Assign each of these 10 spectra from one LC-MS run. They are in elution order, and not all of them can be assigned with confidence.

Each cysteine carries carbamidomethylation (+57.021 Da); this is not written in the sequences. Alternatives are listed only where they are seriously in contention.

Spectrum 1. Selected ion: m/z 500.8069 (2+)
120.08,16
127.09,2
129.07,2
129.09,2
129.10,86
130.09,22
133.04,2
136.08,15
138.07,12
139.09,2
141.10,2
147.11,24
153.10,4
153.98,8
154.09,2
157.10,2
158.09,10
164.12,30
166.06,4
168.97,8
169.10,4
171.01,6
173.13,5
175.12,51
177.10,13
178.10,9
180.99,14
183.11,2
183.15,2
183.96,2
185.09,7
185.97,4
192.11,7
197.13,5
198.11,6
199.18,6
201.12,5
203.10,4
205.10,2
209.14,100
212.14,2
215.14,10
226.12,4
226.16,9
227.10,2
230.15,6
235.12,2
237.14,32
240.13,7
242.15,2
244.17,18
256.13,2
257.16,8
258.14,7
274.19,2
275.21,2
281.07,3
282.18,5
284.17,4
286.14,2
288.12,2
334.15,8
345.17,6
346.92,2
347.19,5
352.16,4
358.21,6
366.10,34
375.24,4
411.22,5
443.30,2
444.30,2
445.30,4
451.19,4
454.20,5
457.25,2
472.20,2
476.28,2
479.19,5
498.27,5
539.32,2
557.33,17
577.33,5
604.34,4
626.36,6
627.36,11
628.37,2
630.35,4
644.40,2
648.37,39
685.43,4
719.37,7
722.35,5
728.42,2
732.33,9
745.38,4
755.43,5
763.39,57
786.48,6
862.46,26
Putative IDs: no reliable match

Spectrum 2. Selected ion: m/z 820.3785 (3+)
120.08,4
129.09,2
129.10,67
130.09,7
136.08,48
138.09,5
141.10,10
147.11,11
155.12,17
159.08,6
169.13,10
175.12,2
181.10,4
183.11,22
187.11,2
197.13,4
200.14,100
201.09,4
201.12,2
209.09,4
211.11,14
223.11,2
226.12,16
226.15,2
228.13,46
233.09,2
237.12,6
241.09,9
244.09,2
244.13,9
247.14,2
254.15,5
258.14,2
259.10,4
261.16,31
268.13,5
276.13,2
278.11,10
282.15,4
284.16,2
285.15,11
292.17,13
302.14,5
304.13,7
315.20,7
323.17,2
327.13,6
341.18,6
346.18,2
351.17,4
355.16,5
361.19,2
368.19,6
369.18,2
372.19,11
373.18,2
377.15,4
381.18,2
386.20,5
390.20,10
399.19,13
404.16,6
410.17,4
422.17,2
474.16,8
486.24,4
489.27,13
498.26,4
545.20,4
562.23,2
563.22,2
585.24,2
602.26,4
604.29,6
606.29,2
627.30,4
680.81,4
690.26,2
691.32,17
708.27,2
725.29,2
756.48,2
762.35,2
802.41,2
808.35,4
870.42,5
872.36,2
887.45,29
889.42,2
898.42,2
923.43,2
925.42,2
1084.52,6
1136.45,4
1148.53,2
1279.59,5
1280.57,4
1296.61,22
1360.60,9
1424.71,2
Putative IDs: no peptide assigned

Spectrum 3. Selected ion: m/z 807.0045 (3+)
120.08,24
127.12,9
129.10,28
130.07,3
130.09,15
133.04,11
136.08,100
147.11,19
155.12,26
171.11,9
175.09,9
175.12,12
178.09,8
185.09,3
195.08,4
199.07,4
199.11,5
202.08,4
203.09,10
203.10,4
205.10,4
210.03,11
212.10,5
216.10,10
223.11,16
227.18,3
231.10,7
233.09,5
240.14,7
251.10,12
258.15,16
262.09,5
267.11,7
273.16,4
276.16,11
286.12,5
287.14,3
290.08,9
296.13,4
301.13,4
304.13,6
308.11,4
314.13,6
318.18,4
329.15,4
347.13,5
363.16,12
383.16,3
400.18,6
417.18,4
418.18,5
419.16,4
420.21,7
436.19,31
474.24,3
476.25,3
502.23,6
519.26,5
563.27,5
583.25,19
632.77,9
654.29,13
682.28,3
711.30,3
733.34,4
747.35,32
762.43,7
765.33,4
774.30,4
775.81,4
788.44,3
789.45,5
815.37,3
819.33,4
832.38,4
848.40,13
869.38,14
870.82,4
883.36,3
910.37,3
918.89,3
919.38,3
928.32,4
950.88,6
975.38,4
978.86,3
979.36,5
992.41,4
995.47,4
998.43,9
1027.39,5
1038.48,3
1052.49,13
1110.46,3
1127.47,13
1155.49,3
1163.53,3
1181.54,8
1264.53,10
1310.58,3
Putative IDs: no reliable match

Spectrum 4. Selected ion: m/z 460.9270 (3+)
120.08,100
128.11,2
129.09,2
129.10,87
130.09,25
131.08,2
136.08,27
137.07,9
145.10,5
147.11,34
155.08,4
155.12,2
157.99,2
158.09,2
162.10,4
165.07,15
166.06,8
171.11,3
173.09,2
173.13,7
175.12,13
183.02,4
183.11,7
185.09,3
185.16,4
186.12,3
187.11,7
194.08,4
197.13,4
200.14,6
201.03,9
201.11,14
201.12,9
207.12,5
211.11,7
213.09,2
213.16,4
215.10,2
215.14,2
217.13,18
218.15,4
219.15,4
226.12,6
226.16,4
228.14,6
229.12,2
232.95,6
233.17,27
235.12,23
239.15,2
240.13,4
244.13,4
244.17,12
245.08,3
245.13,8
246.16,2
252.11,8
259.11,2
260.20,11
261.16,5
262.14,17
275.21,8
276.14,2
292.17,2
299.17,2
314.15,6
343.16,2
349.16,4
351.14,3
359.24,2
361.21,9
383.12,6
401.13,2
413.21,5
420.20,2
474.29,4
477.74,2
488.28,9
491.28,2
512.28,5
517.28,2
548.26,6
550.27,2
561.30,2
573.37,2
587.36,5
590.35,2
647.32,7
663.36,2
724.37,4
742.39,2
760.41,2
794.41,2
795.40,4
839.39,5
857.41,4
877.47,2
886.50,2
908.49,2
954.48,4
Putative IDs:
  LFPHNAQVIVDK: 0.98
Bonds covered: 8 of 11
From protein: Coenzyme F420:L-glutamate ligase-like domain-containing protein (TDE_0120, Q73RG8)
Residues: 252-263
Order taken from the database: L1-F2, N5-Q7
Labelled peaks:
| m/z | ion |
|---|---|
| 120.08 | immonium F |
| 129.10 | y1-H2O |
| 130.09 | y1-NH3 |
| 147.11 | y1 |
| 233.17 | a2 |
| 244.13 | y2-H2O |
| 261.16 | b2 |
| 262.14 | y2 |
| 299.17 | AQV internal |
| 314.15 | NAQ internal |
| 349.16 | PHN internal |
| 361.21 | y3 |
| 413.21 | NAQV internal |
| 420.20 | PHNA internal |
| 474.29 | y4 |
| 512.28 | y9 2+ |
| 548.26 | PHNAQ internal |
| 573.37 | y5 |
| 886.50 | y8 |

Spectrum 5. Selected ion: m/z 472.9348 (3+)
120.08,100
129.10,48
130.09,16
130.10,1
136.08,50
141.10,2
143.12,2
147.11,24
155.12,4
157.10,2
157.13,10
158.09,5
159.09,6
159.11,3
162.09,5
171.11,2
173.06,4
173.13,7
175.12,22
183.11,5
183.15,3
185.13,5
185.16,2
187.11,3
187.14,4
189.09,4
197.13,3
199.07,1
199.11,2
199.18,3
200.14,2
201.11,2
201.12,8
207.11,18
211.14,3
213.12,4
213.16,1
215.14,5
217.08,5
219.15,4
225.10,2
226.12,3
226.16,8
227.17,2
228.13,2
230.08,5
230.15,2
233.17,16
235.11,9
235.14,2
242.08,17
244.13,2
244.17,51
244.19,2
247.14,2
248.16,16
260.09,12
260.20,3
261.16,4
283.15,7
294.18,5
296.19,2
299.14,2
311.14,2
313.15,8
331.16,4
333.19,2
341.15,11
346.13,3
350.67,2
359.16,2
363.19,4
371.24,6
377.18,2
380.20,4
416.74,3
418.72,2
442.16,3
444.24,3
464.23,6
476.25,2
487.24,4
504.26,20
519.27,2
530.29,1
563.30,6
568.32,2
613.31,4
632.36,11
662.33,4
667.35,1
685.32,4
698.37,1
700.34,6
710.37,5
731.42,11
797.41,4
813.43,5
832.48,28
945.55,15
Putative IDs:
  IDGSVITVKPMTR: 0.90
Bonds covered: 6 of 12
From protein: FecR protein domain-containing protein (TDE_1324, Q73N32)
Residues: 67-79
Order taken from the database: I1-V5, P10-T12
Labelled peaks:
| m/z | ion |
|---|---|
| 158.09 | y1-NH3 |
| 175.12 | y1 |
| 201.12 | a2 |
| 416.74 | y7 2+ |
| 487.24 | y4-NH3 |
| 504.26 | y4 |
| 632.36 | y5 |
| 731.42 | y6 |
| 832.48 | y7 |
| 945.55 | y8 |

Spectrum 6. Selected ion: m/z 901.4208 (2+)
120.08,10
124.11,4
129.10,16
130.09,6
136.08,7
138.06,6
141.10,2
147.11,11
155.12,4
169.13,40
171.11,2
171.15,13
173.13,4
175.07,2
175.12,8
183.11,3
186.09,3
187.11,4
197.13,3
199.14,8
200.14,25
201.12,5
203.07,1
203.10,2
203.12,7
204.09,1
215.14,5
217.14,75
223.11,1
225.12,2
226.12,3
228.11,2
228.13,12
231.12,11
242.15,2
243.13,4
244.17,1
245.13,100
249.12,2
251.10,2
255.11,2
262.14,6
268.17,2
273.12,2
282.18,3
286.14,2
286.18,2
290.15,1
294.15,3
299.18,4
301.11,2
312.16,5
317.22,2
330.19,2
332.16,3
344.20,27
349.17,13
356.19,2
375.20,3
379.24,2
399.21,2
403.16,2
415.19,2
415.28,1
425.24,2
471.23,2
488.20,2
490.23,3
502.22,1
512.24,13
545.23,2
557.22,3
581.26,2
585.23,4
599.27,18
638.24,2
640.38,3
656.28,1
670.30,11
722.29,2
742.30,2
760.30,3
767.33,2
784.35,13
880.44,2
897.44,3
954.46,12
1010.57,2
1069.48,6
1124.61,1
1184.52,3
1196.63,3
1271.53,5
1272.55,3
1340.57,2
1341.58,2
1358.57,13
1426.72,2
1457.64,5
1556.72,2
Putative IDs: no peptide assigned

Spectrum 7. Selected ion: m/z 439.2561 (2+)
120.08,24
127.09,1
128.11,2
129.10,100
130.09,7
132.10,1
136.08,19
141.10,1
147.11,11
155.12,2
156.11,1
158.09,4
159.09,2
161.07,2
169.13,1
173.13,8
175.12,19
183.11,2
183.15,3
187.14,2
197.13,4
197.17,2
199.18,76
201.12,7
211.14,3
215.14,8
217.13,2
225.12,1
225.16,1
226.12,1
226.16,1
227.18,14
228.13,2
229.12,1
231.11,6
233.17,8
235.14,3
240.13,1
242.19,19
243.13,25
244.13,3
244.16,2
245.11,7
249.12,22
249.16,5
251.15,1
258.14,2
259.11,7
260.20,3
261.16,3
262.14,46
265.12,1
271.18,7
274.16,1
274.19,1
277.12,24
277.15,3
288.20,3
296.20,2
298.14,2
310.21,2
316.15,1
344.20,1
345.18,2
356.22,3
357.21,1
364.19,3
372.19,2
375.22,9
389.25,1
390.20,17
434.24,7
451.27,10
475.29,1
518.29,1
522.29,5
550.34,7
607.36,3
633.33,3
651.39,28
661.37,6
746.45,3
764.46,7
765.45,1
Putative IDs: none found

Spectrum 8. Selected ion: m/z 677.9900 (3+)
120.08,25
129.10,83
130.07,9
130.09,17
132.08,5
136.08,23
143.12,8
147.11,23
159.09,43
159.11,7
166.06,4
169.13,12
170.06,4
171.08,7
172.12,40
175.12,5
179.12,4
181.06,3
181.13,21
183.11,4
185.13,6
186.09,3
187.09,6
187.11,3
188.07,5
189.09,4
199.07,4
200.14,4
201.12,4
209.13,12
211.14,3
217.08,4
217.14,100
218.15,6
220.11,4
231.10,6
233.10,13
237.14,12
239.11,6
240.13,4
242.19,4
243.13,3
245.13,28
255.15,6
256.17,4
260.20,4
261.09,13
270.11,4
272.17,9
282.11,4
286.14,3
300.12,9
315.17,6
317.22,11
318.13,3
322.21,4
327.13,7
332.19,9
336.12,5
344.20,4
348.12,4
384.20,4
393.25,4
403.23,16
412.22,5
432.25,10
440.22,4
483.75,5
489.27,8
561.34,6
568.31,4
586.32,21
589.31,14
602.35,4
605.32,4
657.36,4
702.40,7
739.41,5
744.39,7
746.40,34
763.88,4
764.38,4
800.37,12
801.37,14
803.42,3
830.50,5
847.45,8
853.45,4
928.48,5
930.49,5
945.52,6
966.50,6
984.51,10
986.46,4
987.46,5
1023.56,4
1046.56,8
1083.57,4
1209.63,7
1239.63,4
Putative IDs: none found

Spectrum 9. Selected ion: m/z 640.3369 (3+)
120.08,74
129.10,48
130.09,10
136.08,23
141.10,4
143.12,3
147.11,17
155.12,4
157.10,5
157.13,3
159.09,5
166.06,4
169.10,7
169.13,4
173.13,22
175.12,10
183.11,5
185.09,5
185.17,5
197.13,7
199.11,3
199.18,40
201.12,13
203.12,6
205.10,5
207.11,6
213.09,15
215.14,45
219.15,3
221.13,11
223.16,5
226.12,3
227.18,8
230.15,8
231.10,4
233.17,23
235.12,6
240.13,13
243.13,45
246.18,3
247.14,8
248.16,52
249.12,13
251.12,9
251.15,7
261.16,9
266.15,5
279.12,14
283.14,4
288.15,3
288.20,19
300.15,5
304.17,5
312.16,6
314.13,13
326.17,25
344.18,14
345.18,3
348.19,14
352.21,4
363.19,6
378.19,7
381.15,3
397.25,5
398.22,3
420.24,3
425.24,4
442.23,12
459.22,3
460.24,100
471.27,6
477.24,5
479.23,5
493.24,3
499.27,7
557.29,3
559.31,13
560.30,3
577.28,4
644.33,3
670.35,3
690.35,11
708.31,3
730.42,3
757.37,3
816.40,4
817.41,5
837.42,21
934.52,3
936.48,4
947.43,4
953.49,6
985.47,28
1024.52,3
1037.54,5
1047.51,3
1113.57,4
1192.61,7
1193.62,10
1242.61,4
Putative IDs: not identified

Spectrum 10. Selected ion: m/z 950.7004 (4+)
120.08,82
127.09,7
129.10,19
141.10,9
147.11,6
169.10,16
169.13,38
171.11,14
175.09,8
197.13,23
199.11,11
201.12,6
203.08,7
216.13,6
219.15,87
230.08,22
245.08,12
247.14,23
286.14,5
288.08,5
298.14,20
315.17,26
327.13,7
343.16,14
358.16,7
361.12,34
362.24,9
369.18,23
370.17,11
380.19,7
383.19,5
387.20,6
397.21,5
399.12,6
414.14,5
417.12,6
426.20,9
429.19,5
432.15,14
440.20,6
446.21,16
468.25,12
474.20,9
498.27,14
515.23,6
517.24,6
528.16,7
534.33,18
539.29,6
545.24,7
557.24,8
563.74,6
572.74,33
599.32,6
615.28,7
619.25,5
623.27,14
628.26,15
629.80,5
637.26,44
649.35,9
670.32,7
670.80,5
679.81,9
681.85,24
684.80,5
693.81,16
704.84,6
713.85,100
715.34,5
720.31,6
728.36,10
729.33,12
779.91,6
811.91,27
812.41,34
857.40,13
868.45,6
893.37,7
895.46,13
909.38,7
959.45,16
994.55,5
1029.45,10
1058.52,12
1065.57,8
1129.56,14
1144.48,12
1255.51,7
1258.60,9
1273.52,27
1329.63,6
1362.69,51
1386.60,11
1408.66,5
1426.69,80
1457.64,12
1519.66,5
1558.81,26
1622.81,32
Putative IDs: none found

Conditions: Species: Treponema denticola ATCC 35405. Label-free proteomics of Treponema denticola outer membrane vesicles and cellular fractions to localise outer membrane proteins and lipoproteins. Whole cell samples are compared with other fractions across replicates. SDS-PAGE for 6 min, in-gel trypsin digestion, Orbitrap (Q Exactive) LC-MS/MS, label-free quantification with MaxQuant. Sample details: strain: ATCC 35405. Digestion was done with trypsin. Acquisition: HCD on Q Exactive.